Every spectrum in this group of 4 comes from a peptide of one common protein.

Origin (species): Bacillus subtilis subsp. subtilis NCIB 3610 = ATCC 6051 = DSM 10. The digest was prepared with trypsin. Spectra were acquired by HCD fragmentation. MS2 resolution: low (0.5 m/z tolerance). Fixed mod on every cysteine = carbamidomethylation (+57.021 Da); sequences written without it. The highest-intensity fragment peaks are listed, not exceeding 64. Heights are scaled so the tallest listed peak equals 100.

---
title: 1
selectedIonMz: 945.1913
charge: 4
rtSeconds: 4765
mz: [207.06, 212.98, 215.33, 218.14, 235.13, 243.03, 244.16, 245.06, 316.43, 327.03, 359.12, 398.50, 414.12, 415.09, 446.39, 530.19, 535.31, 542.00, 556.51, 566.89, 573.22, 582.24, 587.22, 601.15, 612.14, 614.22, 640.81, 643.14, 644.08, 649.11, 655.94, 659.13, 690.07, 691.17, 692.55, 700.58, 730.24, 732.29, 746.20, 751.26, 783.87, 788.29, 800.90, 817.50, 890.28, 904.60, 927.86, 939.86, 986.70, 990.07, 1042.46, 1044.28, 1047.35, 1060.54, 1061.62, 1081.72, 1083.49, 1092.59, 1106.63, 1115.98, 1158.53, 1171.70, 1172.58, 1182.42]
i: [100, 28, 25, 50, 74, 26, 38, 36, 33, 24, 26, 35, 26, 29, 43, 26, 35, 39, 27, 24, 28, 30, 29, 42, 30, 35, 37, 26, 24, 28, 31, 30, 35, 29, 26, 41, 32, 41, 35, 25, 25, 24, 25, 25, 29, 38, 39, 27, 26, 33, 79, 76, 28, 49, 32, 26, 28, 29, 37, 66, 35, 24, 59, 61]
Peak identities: 218.14 = y2 +AK; 446.39 = y4 +EV; 890.28 = y8; 566.89 = y10++ +IE; 904.60 = y15++; 939.86 = y16++ +A; 1106.63 = y19++ +EGF; 1158.53 = y29+++; 235.13 = b2 +AY; 535.31 = b5 +AQT; 649.11 = b6 +N; 746.20 = b7 +P; 783.87 = b13++; 207.06 = a2; 1042.46 = y18++ or b18-H2O++
ID: AYAQTNPLREYQMEGFAMFEHMIESIEDEVAK
Conf.: 99%

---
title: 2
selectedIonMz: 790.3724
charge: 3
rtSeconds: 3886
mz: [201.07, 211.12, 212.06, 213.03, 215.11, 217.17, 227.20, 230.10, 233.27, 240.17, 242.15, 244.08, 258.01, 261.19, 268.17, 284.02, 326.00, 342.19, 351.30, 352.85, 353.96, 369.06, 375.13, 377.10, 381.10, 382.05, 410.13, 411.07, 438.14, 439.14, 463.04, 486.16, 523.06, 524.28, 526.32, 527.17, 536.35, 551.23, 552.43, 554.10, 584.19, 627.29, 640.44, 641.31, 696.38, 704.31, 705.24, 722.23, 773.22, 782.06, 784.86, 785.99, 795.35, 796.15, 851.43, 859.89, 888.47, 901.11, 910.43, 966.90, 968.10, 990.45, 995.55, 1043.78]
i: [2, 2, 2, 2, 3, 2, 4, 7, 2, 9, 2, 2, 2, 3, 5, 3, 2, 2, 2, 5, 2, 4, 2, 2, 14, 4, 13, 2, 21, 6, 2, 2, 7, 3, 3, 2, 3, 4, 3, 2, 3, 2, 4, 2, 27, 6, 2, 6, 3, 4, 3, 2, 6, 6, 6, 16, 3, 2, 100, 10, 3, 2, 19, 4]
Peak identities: 704.31 = y5; 640.44 = y10++; 795.35 = y12++ +FY; 859.89 = y13++ +Q; 910.43 = y14++ +T; 966.90 = y15++ +I; 696.38 = y17+++ +PG; 284.02 = b3 +[Gln->pyro-Glu]-QGD; 381.10 = b4 +P; 438.14 = b5 +G; 551.23 = b6 +I; 410.13 = a5 or y6++; 382.05 = b4 M+1; 439.14 = b5 M+1; 705.24 = y5 M+1
ID: [Gln->pyro-Glu]-QGDPGITQFYLSMEDELMRR
Conf.: 99%

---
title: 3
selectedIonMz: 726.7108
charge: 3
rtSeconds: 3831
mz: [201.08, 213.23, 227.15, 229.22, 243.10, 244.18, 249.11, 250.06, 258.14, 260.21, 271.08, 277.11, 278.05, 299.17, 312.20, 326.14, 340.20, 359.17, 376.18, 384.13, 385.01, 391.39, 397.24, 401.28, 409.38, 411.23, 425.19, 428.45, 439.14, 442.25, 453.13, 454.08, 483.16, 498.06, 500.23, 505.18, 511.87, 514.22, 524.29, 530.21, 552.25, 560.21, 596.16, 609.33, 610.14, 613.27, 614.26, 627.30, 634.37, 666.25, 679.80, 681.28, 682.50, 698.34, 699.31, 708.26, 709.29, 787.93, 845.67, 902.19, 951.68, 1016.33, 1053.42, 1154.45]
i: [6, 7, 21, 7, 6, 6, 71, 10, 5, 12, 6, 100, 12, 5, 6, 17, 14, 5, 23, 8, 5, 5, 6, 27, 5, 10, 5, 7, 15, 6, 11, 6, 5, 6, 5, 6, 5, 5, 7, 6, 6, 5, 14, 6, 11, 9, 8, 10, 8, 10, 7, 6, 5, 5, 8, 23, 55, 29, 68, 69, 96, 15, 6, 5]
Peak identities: 260.21 = y2 +IK; 391.39 = y3 +M; 505.18 = y4 +N; 634.37 = y5 +E; 679.80 = y11++; 787.93 = y13++ +SE; 845.67 = y14++ +D; 902.19 = y15++ +I; 951.68 = y16++ +V; 277.11 = b2 +FE; 376.18 = b3 +V; 524.29 = b9++; 249.11 = a2; 1016.33 = y17++ or b17++
ID: FEVIDSENLREIVENMIK
Conf.: 99%

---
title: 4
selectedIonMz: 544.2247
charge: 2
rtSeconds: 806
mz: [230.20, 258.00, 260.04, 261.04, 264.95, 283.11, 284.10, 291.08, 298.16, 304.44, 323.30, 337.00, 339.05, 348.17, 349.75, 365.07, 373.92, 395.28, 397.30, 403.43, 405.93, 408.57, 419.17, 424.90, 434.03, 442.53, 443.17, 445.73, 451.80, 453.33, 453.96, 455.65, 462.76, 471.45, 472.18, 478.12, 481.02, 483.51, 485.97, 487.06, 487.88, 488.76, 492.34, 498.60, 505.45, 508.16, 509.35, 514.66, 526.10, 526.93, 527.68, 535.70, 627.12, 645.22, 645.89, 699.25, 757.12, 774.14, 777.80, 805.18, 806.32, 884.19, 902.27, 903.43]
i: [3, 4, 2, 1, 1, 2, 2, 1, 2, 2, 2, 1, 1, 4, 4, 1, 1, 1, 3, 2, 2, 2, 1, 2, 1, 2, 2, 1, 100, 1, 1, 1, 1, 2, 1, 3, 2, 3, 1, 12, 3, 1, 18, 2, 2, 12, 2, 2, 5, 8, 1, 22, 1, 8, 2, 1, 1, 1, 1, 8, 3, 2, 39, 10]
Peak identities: 348.17 = y4; 508.16 = y5 +C; 645.22 = y6 +H; 323.30 = y6++; 805.18 = y7 +C; 902.27 = y8 +P; 451.80 = y8++; 487.06 = y9++ +A; 443.17 = b4; 478.12 = y9-H2O++; 509.35 = y5 M+1; 806.32 = y7 M+1; 903.43 = y8 M+1
ID: NAPCHCGSGK
Conf.: 99%

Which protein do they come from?
Protein translocase subunit SecA (secA, P28366).

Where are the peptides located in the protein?
QGDPGITQFYLSMEDELMRR (529-548), FEVIDSENLREIVENMIK (615-632), AYAQTNPLREYQMEGFAMFEHMIESIEDEVAK (742-773), NAPCHCGSGK (822-831).

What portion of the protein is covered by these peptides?
Of the 841 residues in the protein, the peptides cover 80, or 10%.